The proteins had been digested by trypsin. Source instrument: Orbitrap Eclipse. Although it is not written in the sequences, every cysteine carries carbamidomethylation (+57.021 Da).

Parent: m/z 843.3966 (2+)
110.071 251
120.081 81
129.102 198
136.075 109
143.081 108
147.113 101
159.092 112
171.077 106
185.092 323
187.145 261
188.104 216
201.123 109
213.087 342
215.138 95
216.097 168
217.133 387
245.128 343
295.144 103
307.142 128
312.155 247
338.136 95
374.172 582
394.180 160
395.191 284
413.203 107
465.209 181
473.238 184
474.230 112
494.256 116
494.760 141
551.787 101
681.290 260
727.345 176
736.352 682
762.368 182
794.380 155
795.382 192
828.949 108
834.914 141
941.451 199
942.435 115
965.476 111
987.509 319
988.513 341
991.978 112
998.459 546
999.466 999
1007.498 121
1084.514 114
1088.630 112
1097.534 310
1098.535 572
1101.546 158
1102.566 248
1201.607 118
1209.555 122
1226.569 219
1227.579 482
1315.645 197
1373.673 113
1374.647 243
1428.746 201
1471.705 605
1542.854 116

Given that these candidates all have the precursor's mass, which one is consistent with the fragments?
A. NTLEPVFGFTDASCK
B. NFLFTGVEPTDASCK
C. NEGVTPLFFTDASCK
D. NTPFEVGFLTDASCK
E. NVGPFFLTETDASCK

Answer: D

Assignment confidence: 99%
Ions assigned: 147.113 = y1 | 307.142 = y2 | 394.180 = y3 | 465.209 = y4 | 681.290 = y6 | 794.380 = y7 | 941.451 = y8 | 998.459 = y9 | 1097.534 = y10 | 1226.569 = y11 | 216.097 = b2 | 129.102 = y1-H2O | 1209.555 = y11-NH3 | 295.144 = b3-H2O | 727.345 = b7-H2O | 987.509 = b9-H2O | 188.104 = a2 | 374.172 = internal-PFE | 473.238 = internal-PFEV | 120.081 = immonium F | 988.513 = b9-H2O isotope